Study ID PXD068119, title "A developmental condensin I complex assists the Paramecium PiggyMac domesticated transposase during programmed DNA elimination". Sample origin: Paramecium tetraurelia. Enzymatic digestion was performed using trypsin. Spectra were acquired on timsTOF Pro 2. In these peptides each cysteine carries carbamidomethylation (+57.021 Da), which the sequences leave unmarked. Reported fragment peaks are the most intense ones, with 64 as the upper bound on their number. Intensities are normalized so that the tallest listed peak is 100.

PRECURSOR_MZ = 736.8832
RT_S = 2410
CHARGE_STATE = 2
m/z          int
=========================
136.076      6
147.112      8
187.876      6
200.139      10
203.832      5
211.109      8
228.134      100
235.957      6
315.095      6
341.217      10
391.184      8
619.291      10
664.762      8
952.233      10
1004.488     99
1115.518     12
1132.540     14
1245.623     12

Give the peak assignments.
147.112  y1 +K
391.184  y3 +DE
619.291  y5 +EV
1004.488  y9
1132.540  y10 +Q
1245.623  y11 +I
228.134  b2 +LN
341.217  b3 +I
1115.518  y10-NH3
211.109  b2-NH3
200.139  a2

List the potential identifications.
LNIQGQTVEVDEK
How sure: near certain, 99%
Close rivals: -

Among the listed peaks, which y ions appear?
y1, y3, y5, y9, y10 and y11.

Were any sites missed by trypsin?
None.

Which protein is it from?
SKP1 component POZ domain-containing protein (GSPATT00033040001, A0BXC0), residues 5 to 17.

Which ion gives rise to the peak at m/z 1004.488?
The ion y9 gives the peak at m/z 1004.488; it corresponds to the last 9 residues (GQTVEVDEK), charge 1+.